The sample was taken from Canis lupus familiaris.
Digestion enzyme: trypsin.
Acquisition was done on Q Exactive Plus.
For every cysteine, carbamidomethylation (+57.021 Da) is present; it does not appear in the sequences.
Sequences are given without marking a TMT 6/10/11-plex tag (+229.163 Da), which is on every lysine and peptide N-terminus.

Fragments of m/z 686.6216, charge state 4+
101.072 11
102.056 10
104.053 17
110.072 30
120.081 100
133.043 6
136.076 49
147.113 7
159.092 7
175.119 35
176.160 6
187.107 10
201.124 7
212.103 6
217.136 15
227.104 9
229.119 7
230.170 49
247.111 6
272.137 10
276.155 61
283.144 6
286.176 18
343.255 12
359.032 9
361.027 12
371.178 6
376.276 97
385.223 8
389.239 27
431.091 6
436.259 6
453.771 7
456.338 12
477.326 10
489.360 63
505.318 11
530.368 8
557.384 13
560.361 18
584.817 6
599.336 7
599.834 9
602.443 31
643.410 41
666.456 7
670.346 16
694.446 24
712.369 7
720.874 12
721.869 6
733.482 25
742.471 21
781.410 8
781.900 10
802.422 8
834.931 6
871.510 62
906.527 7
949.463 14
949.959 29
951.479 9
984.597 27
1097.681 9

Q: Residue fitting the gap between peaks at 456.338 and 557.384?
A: The gap comes to 101.046. The residue that fits is threonine (T), residue mass 101.048.

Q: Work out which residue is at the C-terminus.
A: K (lysine).

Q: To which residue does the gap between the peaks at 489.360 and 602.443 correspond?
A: Here the gap is 113.083, a match for leucine or isoleucine (L/I) with its residue mass of 113.084.

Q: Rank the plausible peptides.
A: IITHPN[Deamidated]FN[Deamidated]GNTLDNDIMLIK, 90%

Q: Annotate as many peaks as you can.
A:
M immonium 104.053
H immonium 110.072
F immonium 120.081
LD-CO internal 201.124
LD internal 229.119
cleaved tag 230.170
b1 343.255
y1 376.276
b6²⁺ 453.771
b2 456.338
y2 489.360
b3 557.384
b8²⁺ 584.817
y3 602.443
b10²⁺ 670.346
b4 694.446
b11²⁺ 720.874
y4 733.482
b13²⁺ 834.931
b6 906.527
b15²⁺ 949.463
b15²⁺ isotope 949.959